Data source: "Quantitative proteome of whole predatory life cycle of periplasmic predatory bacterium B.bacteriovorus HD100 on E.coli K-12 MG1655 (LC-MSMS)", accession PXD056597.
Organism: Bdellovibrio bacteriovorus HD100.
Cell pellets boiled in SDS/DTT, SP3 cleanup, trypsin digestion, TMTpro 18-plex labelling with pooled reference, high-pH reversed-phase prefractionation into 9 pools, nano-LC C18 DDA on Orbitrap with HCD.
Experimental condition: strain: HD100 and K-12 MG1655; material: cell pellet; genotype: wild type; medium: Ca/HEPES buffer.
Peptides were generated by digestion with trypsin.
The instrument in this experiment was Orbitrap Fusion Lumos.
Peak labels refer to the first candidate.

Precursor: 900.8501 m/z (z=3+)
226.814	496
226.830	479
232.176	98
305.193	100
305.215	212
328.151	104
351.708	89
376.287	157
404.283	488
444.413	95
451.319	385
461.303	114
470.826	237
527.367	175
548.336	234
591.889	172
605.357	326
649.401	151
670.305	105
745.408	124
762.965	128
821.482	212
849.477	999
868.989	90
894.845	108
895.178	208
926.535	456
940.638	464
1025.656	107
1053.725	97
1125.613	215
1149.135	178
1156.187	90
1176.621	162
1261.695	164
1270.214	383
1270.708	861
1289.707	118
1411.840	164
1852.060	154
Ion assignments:
y_1 +K(tmtpro): 451.319
y_3 +GK(tmtpro): 940.638
y_3(2+): 470.826
y_4 +I: 1053.725
y_4(2+): 527.367
y_5(2+) +E: 591.889
y_6(2+) +D: 649.401
y_7 +N: 1411.840
y_8(2+) +L: 762.965
y_11 +PTE: 1852.060
y_11(2+): 926.535
y_16(2+): 1149.135
b_1 +(tmtpro)-V: 404.283
b_2 +G: 461.303
b_3 +S: 548.336
b_4 +G: 605.357
b_6 +PF: 849.477
b_9 +PTE: 1176.621
b_10 +L: 1289.707
b_16(2+): 1125.613
a_1: 376.287
a_6: 821.482
p-18(3+): 894.845
p-17(3+): 895.178
internal-PTE: 328.151
internal-PTELND: 670.305
cleaved tag: 305.215
Assignment: (tmtpro)-VGSGPFPTELNDEIGK(tmtpro)K(tmtpro)
Estimated confidence: firm, 99%
Other possibilities: none in contention
Precursor mass error: -1.1 ppm | Share of listed intensity explained: 67% | Backbone bonds with an ion: 12 of 16 | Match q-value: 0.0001 | From protein: Adenylosuccinate synthetase (purA, Q6MN06) | Neutral mass: 2699.528 Da | Stretches of unproven order: P5-F6, P7-E9, G15-K16